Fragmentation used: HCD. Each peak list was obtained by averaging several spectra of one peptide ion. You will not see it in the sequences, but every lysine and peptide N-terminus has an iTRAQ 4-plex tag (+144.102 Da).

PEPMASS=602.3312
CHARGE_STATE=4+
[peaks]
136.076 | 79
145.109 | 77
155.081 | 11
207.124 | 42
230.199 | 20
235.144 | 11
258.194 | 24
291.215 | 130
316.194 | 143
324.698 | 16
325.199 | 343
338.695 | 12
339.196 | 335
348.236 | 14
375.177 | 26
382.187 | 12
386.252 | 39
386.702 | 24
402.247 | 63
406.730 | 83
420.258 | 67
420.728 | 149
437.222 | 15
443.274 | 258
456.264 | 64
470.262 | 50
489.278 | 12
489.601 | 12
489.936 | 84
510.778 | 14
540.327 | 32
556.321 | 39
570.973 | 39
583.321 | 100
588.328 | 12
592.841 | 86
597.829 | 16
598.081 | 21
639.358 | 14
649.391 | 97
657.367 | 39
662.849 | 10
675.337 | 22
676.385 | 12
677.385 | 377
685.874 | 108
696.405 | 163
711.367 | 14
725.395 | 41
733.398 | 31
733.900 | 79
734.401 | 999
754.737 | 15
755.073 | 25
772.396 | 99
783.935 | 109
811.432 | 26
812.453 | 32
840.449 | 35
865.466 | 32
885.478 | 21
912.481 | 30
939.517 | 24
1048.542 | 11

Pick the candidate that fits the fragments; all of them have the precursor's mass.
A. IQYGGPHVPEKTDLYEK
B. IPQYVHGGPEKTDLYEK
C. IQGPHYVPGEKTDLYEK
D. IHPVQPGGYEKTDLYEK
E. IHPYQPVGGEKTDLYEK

The answer is C. Ion matches (b and y): 11 for A, 14 for B, 24 for C, 10 for D and 12 for E.

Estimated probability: 0.99
Labelled peaks: 291.22 is y1 | 420.26 is y2 | 583.32 is y3 | 696.41 is y4 | 811.43 is y5 | 912.48 is y6 | 592.84 is y7 2+ | 657.37 is y8 2+ | 685.87 is y9 2+ | 734.40 is y10 2+ | 489.94 is y10 3+ | 783.94 is y11 2+ | 865.47 is y12 2+ | 258.19 is b1 | 386.25 is b2 | 443.27 is b3 | 540.33 is b4 | 677.39 is b5 | 339.20 is b5 2+ | 840.45 is b6 | 420.73 is b6 2+ | 939.52 is b7 | 470.26 is b7 2+ | 570.97 is b13 3+ | 402.25 is y2-H2O | 725.40 is y10-H2O 2+ | 230.20 is a1 | 649.39 is a5 | 812.45 is a6 | 597.83 is precursor-H2O 4+ | 598.08 is precursor-NH3 4+ | 155.08 is int GP | 489.28 is int KTD | 556.32 is int PGEK | 772.40 is int PGEKTD | 136.08 is immonium Y | 145.11 is intact tag